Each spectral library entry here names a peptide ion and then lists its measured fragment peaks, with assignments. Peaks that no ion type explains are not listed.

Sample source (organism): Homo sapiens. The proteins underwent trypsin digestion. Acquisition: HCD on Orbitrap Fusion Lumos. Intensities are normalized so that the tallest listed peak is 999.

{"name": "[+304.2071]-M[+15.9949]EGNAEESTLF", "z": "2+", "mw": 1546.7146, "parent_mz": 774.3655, "mz": [279.170, 452.250, 581.293, 638.314, 688.359, 752.357, 759.396, 823.394, 888.438, 952.436, 1017.480, 1081.478, 1150.500, 1168.509, 1251.547], "intensity": [212, 414, 309, 261, 152, 999, 175, 970, 245, 874, 204, 391, 193, 120, 436], "annotation": ["y2", "b1", "b2", "b3", "b4-CH4SO", "b4", "b5-CH4SO", "b5", "b6-CH4SO", "b6", "b7-CH4SO", "b7", "b8-H2O", "b8", "b9-H2O"]}
Match confidence: high, 99%

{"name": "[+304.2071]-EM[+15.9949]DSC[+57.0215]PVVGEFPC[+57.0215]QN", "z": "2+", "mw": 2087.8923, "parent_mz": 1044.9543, "mz": [230.096, 243.109, 244.093, 258.091, 261.119, 289.096, 386.149, 404.123, 421.150, 434.257, 501.176, 518.203, 632.322, 665.271, 696.320, 783.352, 879.384, 915.387, 925.371, 943.382, 1075.505, 1111.509, 1139.503, 1174.574, 1238.572, 1239.575, 1360.638, 1361.641, 1424.635, 1425.638], "intensity": [200, 227, 154, 500, 253, 186, 424, 104, 200, 128, 282, 999, 135, 198, 142, 98, 197, 110, 66, 497, 216, 96, 290, 173, 170, 178, 143, 197, 125, 172], "annotation": ["int. C[+57.0215]P-CO", "y2-H2O", "y2-NH3", "int. C[+57.0215]P", "y2", "int. C[+57.0215]Q", "int. PC[+57.0215]Q", "y3-NH3", "y3", "b1", "y4-NH3", "y4", "b3-CH4SO", "y5", "b3", "b4", "b5-CH4SO", "a5", "b5-H2O", "b5", "b7-CH4SO", "a7", "b7", "b8-CH4SO", "b8", "b8 13C", "b10-CH4SO", "b10-CH4SO 13C", "b10", "b10 13C"]}
Match confidence: high, 99%